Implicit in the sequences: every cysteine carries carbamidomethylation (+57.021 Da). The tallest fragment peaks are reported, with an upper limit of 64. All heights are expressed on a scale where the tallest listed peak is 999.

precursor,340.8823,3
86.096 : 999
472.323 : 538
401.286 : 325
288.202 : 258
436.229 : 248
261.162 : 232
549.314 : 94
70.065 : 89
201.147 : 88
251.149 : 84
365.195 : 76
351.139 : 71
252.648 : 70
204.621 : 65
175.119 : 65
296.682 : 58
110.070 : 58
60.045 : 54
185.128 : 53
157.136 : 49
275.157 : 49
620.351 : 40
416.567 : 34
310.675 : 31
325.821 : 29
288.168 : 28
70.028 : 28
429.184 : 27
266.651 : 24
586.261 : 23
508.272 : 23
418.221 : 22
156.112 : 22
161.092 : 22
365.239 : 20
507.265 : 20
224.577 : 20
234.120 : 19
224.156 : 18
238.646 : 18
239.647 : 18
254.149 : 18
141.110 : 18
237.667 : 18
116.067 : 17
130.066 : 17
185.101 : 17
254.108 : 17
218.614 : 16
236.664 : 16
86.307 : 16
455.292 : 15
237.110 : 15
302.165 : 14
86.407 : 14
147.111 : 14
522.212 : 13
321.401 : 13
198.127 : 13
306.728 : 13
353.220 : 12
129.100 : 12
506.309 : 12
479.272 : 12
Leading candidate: LHNALALIR
ID confidence: secure
Bonds covered: 7 of 8
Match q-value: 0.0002
Protein's organism: Homo sapiens
Measured neutral mass: 1019.625 Da
Order not shown by the fragments: L1-H2
Assignments:
86.096 : 999 imm L/I
472.323 : 538 y4
401.286 : 325 y3
288.202 : 258 y2
436.229 : 248 b4
261.162 : 232 ?
549.314 : 94 b5
70.065 : 89 ?
201.147 : 88 y3^2
251.149 : 84 b2
365.195 : 76 b3
351.139 : 71 ?
252.648 : 70 ?
204.621 : 65 ?
175.119 : 65 y1
296.682 : 58 ?
110.070 : 58 imm H
60.045 : 54 ?
185.128 : 53 int AL
157.136 : 49 ?
275.157 : 49 b5^2
620.351 : 40 b6
416.567 : 34 ?
310.675 : 31 b6^2
325.821 : 29 ?
288.168 : 28 ?
70.028 : 28 ?
429.184 : 27 ?
266.651 : 24 b5-NH3^2
586.261 : 23 ?
508.272 : 23 ?
418.221 : 22 b4-H2O
156.112 : 22 ?
161.092 : 22 ?
365.239 : 20 ?
507.265 : 20 ?
224.577 : 20 ?
234.120 : 19 ?
224.156 : 18 ?
238.646 : 18 ?
239.647 : 18 ?
254.149 : 18 ?
141.110 : 18 ?
237.667 : 18 ?
116.067 : 17 ?
130.066 : 17 ?
185.101 : 17 ?
254.108 : 17 ?
218.614 : 16 ?
236.664 : 16 y4^2
86.307 : 16 ?
455.292 : 15 y4-NH3
237.110 : 15 ?
302.165 : 14 b6-NH3^2
86.407 : 14 ?
147.111 : 14 ?
522.212 : 13 ?
321.401 : 13 ?
198.127 : 13 ?
306.728 : 13 ?
353.220 : 12 ?
129.100 : 12 ?
506.309 : 12 ?
479.272 : 12 ?

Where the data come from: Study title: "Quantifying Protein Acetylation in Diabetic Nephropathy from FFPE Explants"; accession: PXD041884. The analysed material came from Homo sapiens. Experimental condition: material: kidney explant tissue (formalin-fixed paraffin-embedded); clinical group: non-diabetic control. The sample was digested using trypsin. The fragmentation method was CID, and the measurements were made on 6550 iFunnel Q-TOF LC/MS.